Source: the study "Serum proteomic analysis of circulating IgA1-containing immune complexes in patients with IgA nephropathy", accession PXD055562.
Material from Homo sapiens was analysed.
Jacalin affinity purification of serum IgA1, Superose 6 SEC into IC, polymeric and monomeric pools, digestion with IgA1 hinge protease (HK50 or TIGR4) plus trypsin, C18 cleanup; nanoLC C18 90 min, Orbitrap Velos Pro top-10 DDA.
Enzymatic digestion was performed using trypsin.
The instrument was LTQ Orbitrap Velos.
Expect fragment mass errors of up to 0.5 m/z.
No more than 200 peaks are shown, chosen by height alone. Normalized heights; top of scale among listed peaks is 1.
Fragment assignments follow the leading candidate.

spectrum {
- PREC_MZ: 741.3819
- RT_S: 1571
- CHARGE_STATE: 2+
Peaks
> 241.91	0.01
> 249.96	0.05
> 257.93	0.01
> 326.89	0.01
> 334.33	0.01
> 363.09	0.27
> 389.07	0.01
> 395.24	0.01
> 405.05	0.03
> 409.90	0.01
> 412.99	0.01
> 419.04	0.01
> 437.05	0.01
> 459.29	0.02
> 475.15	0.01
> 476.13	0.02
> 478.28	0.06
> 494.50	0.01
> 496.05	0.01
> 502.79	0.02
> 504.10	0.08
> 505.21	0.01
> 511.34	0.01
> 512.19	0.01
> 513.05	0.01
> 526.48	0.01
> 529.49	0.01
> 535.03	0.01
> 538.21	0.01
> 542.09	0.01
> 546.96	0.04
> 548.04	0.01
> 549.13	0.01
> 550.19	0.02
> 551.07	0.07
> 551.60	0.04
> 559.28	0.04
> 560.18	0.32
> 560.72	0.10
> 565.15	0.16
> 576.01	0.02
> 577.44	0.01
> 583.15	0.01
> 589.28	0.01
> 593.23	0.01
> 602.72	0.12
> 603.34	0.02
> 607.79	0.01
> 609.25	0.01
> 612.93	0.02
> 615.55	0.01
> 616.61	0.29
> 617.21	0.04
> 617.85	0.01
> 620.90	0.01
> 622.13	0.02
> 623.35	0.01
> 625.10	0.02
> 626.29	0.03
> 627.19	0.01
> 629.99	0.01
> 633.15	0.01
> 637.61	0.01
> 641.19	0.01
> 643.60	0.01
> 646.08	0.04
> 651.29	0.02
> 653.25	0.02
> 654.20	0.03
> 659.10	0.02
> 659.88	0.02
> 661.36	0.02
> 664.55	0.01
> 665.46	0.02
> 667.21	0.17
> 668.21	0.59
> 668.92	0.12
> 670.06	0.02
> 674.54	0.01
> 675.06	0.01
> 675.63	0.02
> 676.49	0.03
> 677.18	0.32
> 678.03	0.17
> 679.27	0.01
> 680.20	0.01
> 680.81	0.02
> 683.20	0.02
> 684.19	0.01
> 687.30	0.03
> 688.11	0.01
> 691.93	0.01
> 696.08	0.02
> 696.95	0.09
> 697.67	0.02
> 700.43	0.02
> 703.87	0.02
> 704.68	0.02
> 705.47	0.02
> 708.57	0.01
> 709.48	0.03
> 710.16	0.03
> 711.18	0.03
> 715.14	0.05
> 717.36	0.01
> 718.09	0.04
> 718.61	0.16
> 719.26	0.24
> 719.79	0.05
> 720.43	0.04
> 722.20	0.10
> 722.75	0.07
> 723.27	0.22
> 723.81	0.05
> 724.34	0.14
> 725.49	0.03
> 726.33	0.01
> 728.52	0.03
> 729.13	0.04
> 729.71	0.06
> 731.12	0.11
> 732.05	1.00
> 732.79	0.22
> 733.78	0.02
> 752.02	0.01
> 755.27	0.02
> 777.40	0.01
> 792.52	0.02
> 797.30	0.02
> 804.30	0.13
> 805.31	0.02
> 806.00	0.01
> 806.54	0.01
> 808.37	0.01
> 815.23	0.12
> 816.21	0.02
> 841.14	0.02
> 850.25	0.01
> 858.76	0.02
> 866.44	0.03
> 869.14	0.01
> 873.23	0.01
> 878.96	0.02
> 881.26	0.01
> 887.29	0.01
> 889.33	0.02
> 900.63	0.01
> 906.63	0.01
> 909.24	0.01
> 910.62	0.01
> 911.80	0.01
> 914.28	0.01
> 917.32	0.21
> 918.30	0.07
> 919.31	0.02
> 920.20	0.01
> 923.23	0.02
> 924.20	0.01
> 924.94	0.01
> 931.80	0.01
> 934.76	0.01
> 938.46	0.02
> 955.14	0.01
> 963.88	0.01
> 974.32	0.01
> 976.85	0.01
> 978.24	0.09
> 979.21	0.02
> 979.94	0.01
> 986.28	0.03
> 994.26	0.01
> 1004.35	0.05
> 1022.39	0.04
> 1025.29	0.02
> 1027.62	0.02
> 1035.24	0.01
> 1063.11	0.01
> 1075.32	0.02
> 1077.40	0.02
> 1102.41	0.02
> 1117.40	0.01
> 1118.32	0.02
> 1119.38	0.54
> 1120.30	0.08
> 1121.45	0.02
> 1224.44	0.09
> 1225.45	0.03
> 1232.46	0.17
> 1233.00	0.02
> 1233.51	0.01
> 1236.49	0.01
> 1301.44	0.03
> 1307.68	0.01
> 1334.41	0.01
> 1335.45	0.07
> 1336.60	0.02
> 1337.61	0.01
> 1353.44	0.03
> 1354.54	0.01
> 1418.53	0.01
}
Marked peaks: y2 249.96 | y3 363.09 | y5 565.15 | y7 815.23 | y8 978.24 | y9 1077.40 | y10 1224.44 | b3 405.05 | b4 504.10 | b5 667.21 | b6 804.30 | b7 917.32 | b8 1004.35 | b9 1119.38 | b9(2+) 560.18 | b10 1232.46 | b10(2+) 616.61 | b11 1335.45 | b11(2+) 668.21 | b8-H2O 986.28 | b9-NH3 1102.41 | a4 476.13 | a7 889.33 | p-H2O(2+) 732.05 | b4 M+1 505.21 | b6 M+1 805.31 | y7 M+1 816.21 | b7 M+1 918.30 | y8 M+1 979.21 | b9 M+1 1120.30 | y10 M+1 1225.45 | b11 M+1 1336.60
Possible peptides:
- TRFVYHLSDLCK, probability 99%
Modifications: none
Explained intensity: 50%
Residues the ladder does not order: T1-R2